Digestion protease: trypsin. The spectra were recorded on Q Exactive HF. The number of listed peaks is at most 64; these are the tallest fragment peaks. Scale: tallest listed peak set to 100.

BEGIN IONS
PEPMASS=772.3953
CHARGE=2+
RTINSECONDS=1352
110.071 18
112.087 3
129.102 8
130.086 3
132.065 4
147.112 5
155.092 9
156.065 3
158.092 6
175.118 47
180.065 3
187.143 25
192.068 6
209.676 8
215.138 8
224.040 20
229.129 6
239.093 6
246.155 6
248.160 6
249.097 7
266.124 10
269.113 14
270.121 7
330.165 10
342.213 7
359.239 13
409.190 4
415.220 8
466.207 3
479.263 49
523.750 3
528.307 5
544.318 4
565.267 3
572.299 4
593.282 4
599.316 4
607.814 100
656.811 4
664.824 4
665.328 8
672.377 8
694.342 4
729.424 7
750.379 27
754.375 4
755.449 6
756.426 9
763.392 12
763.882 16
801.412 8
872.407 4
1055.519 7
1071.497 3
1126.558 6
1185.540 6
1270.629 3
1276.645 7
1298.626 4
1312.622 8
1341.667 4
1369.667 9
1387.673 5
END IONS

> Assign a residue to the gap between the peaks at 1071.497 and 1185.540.
Between the peaks lies a gap of 114.043, matching asparagine (N), for which the residue mass is 114.043.

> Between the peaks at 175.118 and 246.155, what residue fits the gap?
The gap is 71.037, which matches alanine (A), residue mass 71.037.

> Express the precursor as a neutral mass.
A neutral mass of 1542.776 Da follows from (m/z − 1.00728) × 2.

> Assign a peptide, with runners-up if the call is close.
TLDAADREQANLAR [near certain]

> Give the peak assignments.
175.118 = y1, 246.155 = y2, 359.239 = y3, 544.318 = y5, 672.377 = y6, 801.412 = y7, 479.263 = y8^2, 572.299 = y10^2, 607.814 = y11^2, 665.328 = y12^2, 215.138 = b2, 330.165 = b3, 872.407 = b8, 1071.497 = b10, 1185.540 = b11, 593.282 = b11^2, 1298.626 = b12, 1369.667 = b13, 158.092 = y1-NH3, 229.129 = y2-NH3, 342.213 = y3-NH3, 1055.519 = y9-NH3, 1126.558 = y10-NH3, 1312.622 = y12-NH3, 656.811 = y12-NH3^2, 187.143 = a2, 1270.629 = a12, 1341.667 = a13, 763.392 = prec-H2O^2, 763.882 = prec-NH3^2, 112.087 = imm R-NH3

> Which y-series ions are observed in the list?
y1, y2, y3, y5, y6, y7, y8, y10, y11 and y12.

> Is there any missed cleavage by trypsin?
1 skipped, after R7.